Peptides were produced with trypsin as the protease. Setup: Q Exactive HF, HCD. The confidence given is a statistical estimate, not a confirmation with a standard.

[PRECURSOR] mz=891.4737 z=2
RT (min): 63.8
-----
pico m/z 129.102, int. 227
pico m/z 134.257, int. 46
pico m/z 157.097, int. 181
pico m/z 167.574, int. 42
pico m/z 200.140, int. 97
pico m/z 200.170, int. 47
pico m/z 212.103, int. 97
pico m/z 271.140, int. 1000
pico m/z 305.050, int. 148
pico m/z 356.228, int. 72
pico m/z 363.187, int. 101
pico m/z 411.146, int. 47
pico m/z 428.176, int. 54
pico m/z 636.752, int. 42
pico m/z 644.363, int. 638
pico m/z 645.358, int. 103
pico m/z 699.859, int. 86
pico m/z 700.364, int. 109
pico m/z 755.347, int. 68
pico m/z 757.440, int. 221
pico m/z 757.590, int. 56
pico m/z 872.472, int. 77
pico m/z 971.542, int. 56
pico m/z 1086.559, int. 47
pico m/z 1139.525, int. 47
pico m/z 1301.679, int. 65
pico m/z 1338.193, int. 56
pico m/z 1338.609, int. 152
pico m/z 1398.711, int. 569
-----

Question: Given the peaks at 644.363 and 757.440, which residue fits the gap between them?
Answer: The separation is 113.077, consistent with leucine or isoleucine (L/I) at residue mass 113.084.

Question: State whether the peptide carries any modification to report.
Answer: Modifications to report: none.

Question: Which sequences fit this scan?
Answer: GVNLPNTDVDLPALSEK
Probability correct: 90%

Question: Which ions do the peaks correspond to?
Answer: 363.19 = y(3), 644.36 = y(6), 757.44 = y(7), 872.47 = y(8), 971.54 = y(9), 1086.56 = y(10), 1398.71 = y(13), 699.86 = y(13)^2+, 157.10 = b(2), 271.14 = b(3), 129.10 = a(2), 212.10 = int PN, 428.18 = int PNTD, 700.36 = y(13)^2+ 13C

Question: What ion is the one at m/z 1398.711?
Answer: That peak, m/z 1398.711, is y(13): the last 13 residues (PNTDVDLPALSEK), charge 1+.

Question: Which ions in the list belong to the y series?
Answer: y3, y6, y7, y8, y9, y10 and y13.

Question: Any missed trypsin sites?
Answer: Zero.

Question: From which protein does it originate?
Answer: Pyruvate kinase (SMACR_04927, A0A8S8ZME6), residues 191 to 207.